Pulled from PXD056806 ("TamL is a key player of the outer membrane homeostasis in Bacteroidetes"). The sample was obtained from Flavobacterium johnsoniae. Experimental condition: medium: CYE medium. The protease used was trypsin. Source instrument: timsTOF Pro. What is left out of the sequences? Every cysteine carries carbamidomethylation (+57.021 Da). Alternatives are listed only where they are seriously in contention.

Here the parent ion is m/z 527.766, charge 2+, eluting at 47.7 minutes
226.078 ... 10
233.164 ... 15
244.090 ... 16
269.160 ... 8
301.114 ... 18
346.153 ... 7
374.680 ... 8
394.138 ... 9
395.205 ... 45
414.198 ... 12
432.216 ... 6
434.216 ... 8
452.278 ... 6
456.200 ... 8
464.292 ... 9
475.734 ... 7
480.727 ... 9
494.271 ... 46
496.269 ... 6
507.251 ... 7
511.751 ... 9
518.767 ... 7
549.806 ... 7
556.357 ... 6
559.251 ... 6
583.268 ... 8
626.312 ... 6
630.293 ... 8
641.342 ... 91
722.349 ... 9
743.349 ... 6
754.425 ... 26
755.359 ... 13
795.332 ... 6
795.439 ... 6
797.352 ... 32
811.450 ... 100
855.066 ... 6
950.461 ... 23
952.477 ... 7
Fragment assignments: 395.21 [y3 +GYR] | 494.27 [y4 +V] | 641.34 [y5 +F] | 754.43 [y6 +I] | 811.45 [y7 +G] | 244.09 [b2 +NE] | 301.11 [b3 +G] | 414.20 [b4 +I] | 226.08 [b2-H2O] | 518.77 [p-H2O++]
Sequence: NEGIFVGYR
P(correct): 99%
Elemental formula: C48H71N13O14; Theoretical neutral mass: 1053.5243 Da; Intensity explained: 58%; Backbone bonds with an ion: 5 of 8; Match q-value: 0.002; Peptide ends: one end was not made by the enzyme; Stretches of unproven order: N1-E2, G7-R9